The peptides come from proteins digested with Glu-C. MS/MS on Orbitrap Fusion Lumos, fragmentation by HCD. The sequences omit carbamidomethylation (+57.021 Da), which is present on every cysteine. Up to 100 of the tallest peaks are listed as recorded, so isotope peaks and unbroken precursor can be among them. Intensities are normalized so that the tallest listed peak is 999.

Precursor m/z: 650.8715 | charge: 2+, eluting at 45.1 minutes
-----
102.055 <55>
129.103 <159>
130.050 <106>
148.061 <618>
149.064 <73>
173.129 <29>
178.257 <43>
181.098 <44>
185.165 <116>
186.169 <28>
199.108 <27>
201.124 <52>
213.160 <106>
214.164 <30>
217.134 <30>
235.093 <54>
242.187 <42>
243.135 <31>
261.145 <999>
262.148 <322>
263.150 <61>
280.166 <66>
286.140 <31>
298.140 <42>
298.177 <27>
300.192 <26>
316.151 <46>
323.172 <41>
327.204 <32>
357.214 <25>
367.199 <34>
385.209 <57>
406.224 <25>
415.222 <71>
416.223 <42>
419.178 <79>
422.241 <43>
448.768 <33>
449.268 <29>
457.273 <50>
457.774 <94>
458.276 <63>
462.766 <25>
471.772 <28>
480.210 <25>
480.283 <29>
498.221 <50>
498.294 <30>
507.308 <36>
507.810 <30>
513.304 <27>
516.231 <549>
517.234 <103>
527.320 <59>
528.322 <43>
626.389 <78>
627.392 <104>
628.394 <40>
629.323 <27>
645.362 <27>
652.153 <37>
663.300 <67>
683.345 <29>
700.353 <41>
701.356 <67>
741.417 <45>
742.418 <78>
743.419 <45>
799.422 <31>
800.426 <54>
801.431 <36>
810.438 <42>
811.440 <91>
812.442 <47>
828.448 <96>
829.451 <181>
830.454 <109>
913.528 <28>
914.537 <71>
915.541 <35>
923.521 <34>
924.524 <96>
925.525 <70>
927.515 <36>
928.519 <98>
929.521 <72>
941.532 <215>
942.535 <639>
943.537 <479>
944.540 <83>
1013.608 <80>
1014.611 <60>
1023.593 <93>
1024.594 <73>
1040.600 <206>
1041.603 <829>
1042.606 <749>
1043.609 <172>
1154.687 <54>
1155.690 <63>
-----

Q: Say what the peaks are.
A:
m/z 148.061: y_1 +E
m/z 261.145: y_2 +I
m/z 242.187: b_2 +LK
m/z 527.320: b_5 +GLD
m/z 626.389: b_6 +V
m/z 741.417: b_7 +D
m/z 828.448: b_8 +S
m/z 941.532: b_9 +L
m/z 1040.600: b_10 +V
m/z 130.050: y_1-18
m/z 243.135: y_2-18
m/z 810.438: b_8-18
m/z 923.521: b_9-18
m/z 286.140: int. GLD
m/z 298.140: int. DSL-18
m/z 300.192: int. SLV
m/z 316.151: int. DSL
m/z 385.209: int. GLDV
m/z 415.222: int. VDSL
m/z 102.055: E immonium
m/z 149.064: y_1 iso1
m/z 262.148: y_2 iso1
m/z 263.150: y_2 iso2
m/z 416.223: int. VDSL iso1
m/z 528.322: b_5 iso1

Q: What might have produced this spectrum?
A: LKGLDVDSLVIE
P(correct): 0.99

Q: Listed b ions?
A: b2, b5, b6, b7, b8, b9 and b10.

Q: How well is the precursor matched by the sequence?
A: Error in ppm: -0.1 (calculated m/z 650.8716).

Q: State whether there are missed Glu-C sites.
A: None present.

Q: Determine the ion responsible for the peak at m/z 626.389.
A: Ion b_6 is the peak at m/z 626.389: the first 6 residues (LKGLDV), charge 1+.